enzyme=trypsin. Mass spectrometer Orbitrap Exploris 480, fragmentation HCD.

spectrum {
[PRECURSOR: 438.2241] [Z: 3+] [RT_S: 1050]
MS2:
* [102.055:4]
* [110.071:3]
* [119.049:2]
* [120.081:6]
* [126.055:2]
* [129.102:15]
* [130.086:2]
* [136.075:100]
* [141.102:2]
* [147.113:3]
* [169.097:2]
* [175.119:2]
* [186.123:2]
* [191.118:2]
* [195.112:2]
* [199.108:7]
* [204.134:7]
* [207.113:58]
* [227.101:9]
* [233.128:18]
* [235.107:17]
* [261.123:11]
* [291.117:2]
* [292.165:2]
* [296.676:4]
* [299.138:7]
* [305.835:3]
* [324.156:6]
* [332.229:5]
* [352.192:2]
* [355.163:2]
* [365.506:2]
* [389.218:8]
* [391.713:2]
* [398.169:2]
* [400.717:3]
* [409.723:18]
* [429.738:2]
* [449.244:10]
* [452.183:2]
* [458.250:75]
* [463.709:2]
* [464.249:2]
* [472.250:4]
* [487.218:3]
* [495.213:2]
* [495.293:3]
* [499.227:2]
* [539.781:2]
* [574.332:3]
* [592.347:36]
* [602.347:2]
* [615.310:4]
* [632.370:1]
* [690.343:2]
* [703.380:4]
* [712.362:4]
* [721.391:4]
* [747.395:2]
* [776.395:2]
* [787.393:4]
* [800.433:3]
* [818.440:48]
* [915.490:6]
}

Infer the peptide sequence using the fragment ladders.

The neutral mass of the precursor (m/z 438.2241, 3+) is 1311.650 Da.

The y ladder begins at 19.018 (water plus a proton) and is read from the C-terminus:
y1 147.113: +128.095 = K
y2 204.134: +57.021 = G
y3 332.229: +128.095 = K
y4 495.293: +163.064 = Y
y5 592.347: +97.054 = P
y6 721.391: +129.044 = E
y7 818.440: +97.049 = P
y8 915.490: +97.050 = P
MH+ minus the last y ion: 397.17 = a stretch of undetermined residues

The b series is read from the N-terminus and starts from a proton (1.007):
b2 235.107: +234.100 = a gap, perhaps A + Y, or F + S, or H + P
b3 398.169: +163.062 = Y

From these steps alone: {234.100}YPPEPYKGK.

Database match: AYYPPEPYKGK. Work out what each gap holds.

234.100 = AY (calculated 234.100)
Its calculated mass is 1311.650 Da, and the precursor gives 1311.650.

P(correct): 99%
Peak labels:
immonium E 102.055
y1-H2O 129.102
y1-NH3 130.086
immonium Y 136.075
y1 147.113
y2-H2O 186.123
internal PP 195.112
internal PE-CO 199.108
y2 204.134
a2 207.113
internal PE 227.101
internal YP-CO 233.128
b2 235.107
internal YP 261.123
internal YK 292.165
y5++ 296.676
y8+++ 305.835
internal PPE 324.156
y3 332.229
y6-H2O++ 352.192
internal PYK 389.218
b3 398.169
y7-H2O++ 400.717
y7++ 409.723
y8-H2O++ 449.244
y8++ 458.250
internal YPPE 487.218
y4 495.293
y9++ 539.781
y5 592.347
internal PEPYK 615.310
y6-H2O 703.380
internal PPEPYK 712.362
y6 721.391
y7-H2O 800.433
y7 818.440
y8 915.490